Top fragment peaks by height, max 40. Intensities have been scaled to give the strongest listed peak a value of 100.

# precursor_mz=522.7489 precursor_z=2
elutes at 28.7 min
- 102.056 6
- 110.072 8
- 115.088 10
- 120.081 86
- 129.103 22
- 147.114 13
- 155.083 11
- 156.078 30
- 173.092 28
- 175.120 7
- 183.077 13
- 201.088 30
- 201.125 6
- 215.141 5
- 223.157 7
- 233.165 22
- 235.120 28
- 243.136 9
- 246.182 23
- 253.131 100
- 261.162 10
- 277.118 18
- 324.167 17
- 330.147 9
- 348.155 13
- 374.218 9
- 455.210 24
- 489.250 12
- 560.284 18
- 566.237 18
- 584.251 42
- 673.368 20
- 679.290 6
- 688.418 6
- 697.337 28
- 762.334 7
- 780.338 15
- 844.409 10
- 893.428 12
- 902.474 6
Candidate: EAFLEMAPH
Conf.: 99%
Formula: C47H69N11O14S
Calculated mass: 1043.4746 Da
Explained intensity: 70%
Source protein: Histidinol dehydrogenase (hisD, A0A1M6IUS5)
Order taken from the database: E1-A2
Annotation:
- 102.056 6 (a1)
- 110.072 8 (imm. H)
- 115.088 10 (unknown)
- 120.081 86 (imm. F)
- 129.103 22 (unknown)
- 147.114 13 (unknown)
- 155.083 11 (unknown)
- 156.078 30 (y1)
- 173.092 28 (a2)
- 175.120 7 (unknown)
- 183.077 13 (b2-H2O)
- 201.088 30 (b2)
- 201.125 6 (unknown)
- 215.141 5 (int(LE-CO))
- 223.157 7 (unknown)
- 233.165 22 (int(FL-CO))
- 235.120 28 (y2-H2O)
- 243.136 9 (int(LE))
- 246.182 23 (unknown)
- 253.131 100 (y2)
- 261.162 10 (int(FL))
- 277.118 18 (unknown)
- 324.167 17 (y3)
- 330.147 9 (b3-H2O)
- 348.155 13 (b3)
- 374.218 9 (unknown)
- 455.210 24 (y4)
- 489.250 12 (unknown)
- 560.284 18 (unknown)
- 566.237 18 (y5-H2O)
- 584.251 42 (y5)
- 673.368 20 (unknown)
- 679.290 6 (unknown)
- 688.418 6 (unknown)
- 697.337 28 (y6)
- 762.334 7 (unknown)
- 780.338 15 (unknown)
- 844.409 10 (y7)
- 893.428 12 (unknown)
- 902.474 6 (unknown)

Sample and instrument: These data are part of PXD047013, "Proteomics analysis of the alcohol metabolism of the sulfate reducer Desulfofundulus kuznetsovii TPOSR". The sample originates from Desulfofundulus sp. TPOSR. The study asks which enzymes a newly isolated thermophilic sulfate reducer uses to oxidise methanol, since its methyl transferase operon is incomplete. Cells were grown with sulfate and methanol, ethanol or lactate as electron donor, in medium with or without cobalt and vitamin B12, and whole-cell proteomes were compared by label-free quantification. Experimental condition: strain: TPOSR (DSM 110707); genome: GCF_011393055.1; material: cells; treatment: methanol (20 mM) as electron donor; time: mid-exponential phase. Digestion was done with trypsin. Which instrument and fragmentation? Orbitrap Exploris 480 and HCD.